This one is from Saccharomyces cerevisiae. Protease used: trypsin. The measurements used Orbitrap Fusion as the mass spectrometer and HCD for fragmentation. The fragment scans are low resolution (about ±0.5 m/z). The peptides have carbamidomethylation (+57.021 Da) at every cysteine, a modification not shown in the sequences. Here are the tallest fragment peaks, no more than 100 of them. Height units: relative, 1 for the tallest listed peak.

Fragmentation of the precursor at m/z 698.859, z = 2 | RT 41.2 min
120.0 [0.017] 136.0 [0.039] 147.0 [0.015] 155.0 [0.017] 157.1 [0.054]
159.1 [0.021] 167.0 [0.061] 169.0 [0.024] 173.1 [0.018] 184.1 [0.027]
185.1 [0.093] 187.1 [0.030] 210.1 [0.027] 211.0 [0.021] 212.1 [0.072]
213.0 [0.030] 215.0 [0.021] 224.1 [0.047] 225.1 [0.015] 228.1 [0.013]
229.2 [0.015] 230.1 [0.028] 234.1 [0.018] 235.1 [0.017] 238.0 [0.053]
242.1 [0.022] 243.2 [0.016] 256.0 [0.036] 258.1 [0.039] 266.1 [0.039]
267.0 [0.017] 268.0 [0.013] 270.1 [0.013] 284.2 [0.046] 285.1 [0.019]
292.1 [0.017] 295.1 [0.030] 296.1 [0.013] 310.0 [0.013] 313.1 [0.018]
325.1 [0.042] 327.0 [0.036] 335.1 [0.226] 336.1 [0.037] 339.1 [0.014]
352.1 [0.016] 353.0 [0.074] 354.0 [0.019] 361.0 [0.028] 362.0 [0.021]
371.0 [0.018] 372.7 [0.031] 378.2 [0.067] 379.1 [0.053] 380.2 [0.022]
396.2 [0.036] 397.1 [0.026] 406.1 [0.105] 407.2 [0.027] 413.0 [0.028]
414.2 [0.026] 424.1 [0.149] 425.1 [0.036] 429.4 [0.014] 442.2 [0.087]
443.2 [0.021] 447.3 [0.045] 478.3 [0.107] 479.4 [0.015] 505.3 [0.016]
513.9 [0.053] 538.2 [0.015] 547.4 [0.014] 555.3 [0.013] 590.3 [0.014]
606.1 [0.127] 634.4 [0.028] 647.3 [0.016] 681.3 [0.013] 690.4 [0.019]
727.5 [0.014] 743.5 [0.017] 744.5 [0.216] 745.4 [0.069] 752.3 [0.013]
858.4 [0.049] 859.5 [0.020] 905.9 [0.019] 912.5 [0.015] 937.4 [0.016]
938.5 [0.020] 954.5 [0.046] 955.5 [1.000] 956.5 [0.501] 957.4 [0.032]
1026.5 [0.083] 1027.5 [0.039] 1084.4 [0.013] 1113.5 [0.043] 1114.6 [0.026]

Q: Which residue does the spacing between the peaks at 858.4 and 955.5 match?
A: The residue mass of proline (P) is 97.1, which matches the gap of 97.1.

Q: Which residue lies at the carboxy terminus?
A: That is arginine (R).

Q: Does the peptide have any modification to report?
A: Yes, it carries a heavy SILAC label on R13.

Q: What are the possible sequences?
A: EGPSAPNPSLYVR(+10.01)
Reliability: 0.99

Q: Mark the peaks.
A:
- 136.0: immonium Y
- 159.1: a2
- 167.0: y1-H2O
- 169.0: b2-H2O
- 185.1: y1
- 187.1: b2
- 266.1: b3-H2O
- 372.7: y6^2
- 424.1: b5-H2O
- 442.2: b5
- 443.2: b5+i
- 447.3: y3
- 478.3: y8^2
- 513.9: y9^2
- 606.1: y11^2
- 634.4: y12^2
- 744.5: y6
- 745.4: y6+i
- 858.4: y7
- 859.5: y7+i
- 955.5: y8
- 956.5: y8+i
- 1026.5: y9
- 1027.5: y9+i

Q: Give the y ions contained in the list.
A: y1, y3, y6, y7, y8, y9, y11 and y12.

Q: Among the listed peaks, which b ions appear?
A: b2 and b5.